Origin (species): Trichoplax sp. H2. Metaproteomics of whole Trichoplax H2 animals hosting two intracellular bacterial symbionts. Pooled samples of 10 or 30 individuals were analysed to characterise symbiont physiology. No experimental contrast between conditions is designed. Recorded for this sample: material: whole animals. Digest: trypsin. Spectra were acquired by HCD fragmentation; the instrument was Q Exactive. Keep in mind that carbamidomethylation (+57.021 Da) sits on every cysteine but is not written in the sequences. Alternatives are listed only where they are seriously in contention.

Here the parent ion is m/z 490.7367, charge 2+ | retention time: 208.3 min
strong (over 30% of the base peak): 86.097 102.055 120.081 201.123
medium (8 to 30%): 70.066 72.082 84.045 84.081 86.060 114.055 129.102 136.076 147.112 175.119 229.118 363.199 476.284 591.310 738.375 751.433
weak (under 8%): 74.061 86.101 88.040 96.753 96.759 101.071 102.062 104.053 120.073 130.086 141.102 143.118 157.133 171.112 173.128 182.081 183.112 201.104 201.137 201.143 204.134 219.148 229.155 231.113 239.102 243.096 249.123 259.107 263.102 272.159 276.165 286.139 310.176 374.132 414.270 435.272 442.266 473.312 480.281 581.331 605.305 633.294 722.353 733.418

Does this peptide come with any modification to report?
Yes, report acetylation on the N-terminus.

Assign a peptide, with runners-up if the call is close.
(ac)-AEFDLSTR
Confidence in the match: near certain, 99%
Lower-ranked matches: none found

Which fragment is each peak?
imm(T): 74.061
imm(E-H2O): 84.045
a1+: 86.060
imm(L/I): 86.097
imm(D): 88.040
imm(E): 102.055
b1+: 114.055
imm(F): 120.081
y1+: 175.119
b2+: 243.096
y2+: 276.165
y3+: 363.199
y4+: 476.284
y5+: 591.310
y6+: 738.375
Likely also present: DLGLTGLYK (2+, m/z 490.28): y1+ 147.112, b2+ 229.118, b3+ 286.139, y2+ 310.176, y4+ 480.281, y5+ 581.331, y7+ 751.433